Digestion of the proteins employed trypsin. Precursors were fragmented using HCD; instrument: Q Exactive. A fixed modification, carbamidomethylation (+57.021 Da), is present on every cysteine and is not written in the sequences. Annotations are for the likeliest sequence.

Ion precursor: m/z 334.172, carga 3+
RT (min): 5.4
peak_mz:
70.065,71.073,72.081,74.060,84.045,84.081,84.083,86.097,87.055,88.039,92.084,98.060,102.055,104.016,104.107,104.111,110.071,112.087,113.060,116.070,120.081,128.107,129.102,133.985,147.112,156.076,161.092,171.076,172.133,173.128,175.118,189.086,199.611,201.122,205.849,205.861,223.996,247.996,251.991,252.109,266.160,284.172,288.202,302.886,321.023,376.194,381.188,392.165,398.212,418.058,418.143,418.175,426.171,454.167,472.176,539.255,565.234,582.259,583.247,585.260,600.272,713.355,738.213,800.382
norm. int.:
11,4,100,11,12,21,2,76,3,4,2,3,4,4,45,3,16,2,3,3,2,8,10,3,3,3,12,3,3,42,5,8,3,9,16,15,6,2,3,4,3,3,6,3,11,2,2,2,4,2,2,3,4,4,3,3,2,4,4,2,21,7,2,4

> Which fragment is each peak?
y1+ +K = 147.112, y1++ = 74.060, y2+ +H = 284.172, y3+ +N = 398.212, y3++ = 199.611, y5+ +SD = 600.272, y6+ +L = 713.355, y7+ +S = 800.382, b2+ +VT = 201.122, y1-H2O+ = 129.102, y2-H2O+ = 266.160, y3-NH3+ = 381.188, y5-H2O+ = 582.259, y5-NH3+ = 583.247, a2+ = 173.128, internal TS-CO = 161.092, internal TS-H2O = 171.076, internal TS = 189.086, internal NH = 252.109, internal SDNH = 454.167, immonium V = 72.081, immonium K-NH3 = 84.081, immonium L/I = 86.097, immonium N = 87.055, immonium D = 88.039, immonium H = 110.071

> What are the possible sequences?
VTSLSDNHK (high)